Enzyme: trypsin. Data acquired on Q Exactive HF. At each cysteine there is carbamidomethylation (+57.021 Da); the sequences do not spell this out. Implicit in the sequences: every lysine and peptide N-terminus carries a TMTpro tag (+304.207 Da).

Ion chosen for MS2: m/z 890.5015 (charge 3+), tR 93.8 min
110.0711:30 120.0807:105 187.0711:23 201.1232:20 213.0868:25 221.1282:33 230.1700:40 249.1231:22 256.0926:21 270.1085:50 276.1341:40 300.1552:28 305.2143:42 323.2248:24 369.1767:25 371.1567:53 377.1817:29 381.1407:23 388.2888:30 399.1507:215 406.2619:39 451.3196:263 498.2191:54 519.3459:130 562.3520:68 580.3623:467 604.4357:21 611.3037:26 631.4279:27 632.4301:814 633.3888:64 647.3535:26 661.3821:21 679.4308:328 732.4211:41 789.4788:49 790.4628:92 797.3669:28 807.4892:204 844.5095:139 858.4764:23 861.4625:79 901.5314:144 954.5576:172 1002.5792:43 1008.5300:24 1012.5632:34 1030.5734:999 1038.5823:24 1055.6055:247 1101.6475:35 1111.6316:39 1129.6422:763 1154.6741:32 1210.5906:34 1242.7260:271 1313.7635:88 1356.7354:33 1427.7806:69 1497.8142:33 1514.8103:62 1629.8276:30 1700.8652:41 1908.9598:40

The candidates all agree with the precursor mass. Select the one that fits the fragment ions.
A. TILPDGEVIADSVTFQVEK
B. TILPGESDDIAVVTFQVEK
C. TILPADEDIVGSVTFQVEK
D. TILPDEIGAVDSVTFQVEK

A fits best. b and y ions matched to peaks: 18 for A, 11 for B, 10 for C and 13 for D.

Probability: 0.99
What each peak is: {"y1 +K": 451.32, "y2 +E": 580.36, "y3 +V": 679.43, "y4 +Q": 807.49, "y5 +F": 954.56, "y6 +T": 1055.61, "y7 +V": 1154.67, "y9 +DS": 1356.74, "y10 +A": 1427.78, "b1 +T": 406.26, "b2 +I": 519.35, "b3 +L": 632.43, "b5 +PD": 844.51, "b6 +G": 901.53, "b7 +E": 1030.57, "b8 +V": 1129.64, "b9 +I": 1242.73, "b10 +A": 1313.76, "y2-H2O": 562.35, "y4-H2O": 789.48, "y4-NH3": 790.46, "y6-NH3": 1038.58, "b7-H2O": 1012.56, "b8-H2O": 1111.63, "b12-H2O": 1497.81, "a3": 604.44, "a7": 1002.58, "a8": 1101.65, "GE internal": 187.07, "VT internal": 201.12, "PD internal": 213.09, "TF-CO internal": 221.13, "TF internal": 249.12, "PDG internal": 270.11, "FQ internal": 276.13, "IAD internal": 300.16, "TFQ internal": 377.18, "PDGE internal": 399.15, "PDGEV internal": 498.22, "PDGEVI internal": 611.30, "immonium F": 120.08, "tag ion": 305.21}